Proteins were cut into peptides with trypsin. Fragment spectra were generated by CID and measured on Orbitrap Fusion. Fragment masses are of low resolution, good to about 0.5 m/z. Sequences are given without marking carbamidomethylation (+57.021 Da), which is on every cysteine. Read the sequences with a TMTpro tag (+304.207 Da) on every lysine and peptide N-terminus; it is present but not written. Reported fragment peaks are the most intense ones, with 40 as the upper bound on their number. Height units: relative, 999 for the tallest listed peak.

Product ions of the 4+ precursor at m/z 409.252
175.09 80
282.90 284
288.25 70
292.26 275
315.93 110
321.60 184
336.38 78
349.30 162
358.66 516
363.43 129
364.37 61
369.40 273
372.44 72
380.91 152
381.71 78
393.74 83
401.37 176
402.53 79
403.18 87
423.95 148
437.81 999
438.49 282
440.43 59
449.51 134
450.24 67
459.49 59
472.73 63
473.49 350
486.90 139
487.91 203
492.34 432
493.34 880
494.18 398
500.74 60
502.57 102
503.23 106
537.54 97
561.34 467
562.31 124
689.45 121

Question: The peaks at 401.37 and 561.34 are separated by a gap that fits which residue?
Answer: The gap equals 159.97 and corresponds to cysteine (C) with carbamidomethylation, which has a residue mass of 160.03.

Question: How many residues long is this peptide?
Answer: It contains 8 residues.

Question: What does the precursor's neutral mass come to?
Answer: 1632.979 Da = 4 × (m/z − 1.00728).

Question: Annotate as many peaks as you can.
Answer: 175.09 [y1 +R]; 288.25 [y2 +L]; 401.37 [y3 +L]; 561.34 [y4 +C]; 689.45 [y5 +Q]; 380.91 [y6++ +A]; 449.51 [y7++ +H]; 369.40 [b1++ +K]; 437.81 [b2++ +H]; 473.49 [b3++ +A]; 537.54 [b4++ +Q]; 358.66 [b4+++]; 562.31 [y4 isotope]

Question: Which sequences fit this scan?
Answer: KHAQCLLR (very high, 99%)

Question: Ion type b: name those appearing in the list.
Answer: b1, b2, b3 and b4.